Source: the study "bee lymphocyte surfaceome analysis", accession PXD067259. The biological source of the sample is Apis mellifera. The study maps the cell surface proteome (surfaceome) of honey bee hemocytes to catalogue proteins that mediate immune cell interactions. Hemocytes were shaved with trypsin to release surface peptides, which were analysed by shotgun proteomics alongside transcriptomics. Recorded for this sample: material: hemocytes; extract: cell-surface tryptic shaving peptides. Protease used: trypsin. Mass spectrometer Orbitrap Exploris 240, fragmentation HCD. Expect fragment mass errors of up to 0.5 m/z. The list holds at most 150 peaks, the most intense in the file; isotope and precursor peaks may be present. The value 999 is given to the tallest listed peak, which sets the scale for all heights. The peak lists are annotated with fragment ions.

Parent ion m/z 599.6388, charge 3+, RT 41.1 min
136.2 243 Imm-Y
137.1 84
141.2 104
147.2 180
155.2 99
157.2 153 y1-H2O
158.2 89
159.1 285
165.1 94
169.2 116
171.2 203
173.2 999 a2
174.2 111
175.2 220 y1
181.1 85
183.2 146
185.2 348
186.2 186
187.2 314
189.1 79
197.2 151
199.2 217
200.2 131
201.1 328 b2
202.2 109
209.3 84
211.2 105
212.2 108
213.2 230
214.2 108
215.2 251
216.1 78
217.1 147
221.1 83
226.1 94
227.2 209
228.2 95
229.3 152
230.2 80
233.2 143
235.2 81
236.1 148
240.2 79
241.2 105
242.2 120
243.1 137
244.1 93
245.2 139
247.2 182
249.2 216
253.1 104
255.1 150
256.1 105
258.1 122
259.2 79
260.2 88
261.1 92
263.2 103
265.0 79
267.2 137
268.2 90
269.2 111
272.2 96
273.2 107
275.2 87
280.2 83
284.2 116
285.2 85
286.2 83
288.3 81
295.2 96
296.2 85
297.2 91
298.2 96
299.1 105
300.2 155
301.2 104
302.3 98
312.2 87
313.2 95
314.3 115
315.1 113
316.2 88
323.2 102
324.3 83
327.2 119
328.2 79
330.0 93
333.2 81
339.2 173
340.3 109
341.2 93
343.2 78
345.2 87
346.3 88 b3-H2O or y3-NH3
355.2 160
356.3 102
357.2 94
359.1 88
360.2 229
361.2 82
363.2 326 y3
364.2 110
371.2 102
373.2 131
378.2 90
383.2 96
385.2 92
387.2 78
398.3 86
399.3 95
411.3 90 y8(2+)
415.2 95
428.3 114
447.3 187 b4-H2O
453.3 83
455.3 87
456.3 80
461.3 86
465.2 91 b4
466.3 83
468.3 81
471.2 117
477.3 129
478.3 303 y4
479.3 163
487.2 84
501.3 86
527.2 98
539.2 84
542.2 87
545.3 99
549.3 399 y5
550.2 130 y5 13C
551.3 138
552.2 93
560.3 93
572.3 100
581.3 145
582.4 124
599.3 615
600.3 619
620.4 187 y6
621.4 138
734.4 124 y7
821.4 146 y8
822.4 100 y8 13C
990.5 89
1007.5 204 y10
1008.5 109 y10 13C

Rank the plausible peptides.
SIYTLVLGESNAADTSR
Reliability: very strong